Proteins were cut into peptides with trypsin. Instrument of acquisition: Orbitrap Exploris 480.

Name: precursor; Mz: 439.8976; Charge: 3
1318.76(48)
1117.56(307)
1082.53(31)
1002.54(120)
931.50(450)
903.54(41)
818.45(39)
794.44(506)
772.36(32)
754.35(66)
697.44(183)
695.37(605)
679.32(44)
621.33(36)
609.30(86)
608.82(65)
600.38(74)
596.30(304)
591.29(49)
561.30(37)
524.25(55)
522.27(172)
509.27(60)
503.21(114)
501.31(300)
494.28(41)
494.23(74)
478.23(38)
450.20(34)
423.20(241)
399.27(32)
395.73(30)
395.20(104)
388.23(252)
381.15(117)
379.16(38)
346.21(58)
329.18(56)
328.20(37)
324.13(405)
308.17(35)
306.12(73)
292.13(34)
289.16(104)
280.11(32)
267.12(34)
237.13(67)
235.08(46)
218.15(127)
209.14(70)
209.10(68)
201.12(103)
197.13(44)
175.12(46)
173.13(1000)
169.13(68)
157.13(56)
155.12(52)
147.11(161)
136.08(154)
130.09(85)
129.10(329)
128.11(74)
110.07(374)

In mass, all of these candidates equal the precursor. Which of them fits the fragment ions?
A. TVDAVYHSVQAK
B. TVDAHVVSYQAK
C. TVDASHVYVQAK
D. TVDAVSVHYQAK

Answer: B

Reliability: secure
Ion assignments: 110.07 is imm. H | 129.10 is y1-H2O+ | 130.09 is y1-NH3+ | 136.08 is imm. Y | 147.11 is y1+ | 173.13 is a2+ | 201.12 is b2+ | 209.10 is AH internal | 209.14 is HV-CO internal | 218.15 is y2+ | 237.13 is HV internal | 292.13 is YQ internal | 308.17 is AHV internal | 324.13 is DAH internal | 328.20 is y3-H2O+ | 329.18 is y3-NH3+ | 346.21 is y3+ | 379.16 is SYQ internal | 423.20 is VDAH internal | 450.20 is SYQA internal | 478.23 is VSYQ internal | 509.27 is y4+ | 524.25 is b5+ | 596.30 is y5+ | 608.82 is y11++ | 695.37 is y6+ | 794.44 is y7+ | 931.50 is y8+ | 1002.54 is y9+ | 1082.53 is b10-H2O+ | 1117.56 is y10+